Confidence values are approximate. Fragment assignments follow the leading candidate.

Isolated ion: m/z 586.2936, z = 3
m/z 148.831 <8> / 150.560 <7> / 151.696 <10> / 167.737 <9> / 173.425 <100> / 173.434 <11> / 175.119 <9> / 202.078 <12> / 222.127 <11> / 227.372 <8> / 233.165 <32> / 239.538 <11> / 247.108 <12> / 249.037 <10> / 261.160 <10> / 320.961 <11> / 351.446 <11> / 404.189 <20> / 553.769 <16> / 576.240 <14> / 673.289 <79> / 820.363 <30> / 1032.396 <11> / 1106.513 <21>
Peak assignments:
y(1): 175.12
a(2): 233.17
b(2): 261.16
y(3): 404.19
y(10)^2+: 553.77
y(5): 576.24
y(6): 673.29
y(7): 820.36
y(10): 1106.51
ID: FLQYVASKFPGDNDR
P(correct): 0.99
Modified residues: none
Elemental formula: C80H117N21O24
Precursor error: +0.5 ppm
Backbone bonds with an ion: 7 of 14
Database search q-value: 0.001
From protein: Alpha-1,4 glucan phosphorylase (pygma, B5DG55)

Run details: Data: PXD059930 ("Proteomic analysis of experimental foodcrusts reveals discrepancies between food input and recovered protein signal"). The protease here was trypsin. Instrument and fragmentation method: Orbitrap Fusion, HCD.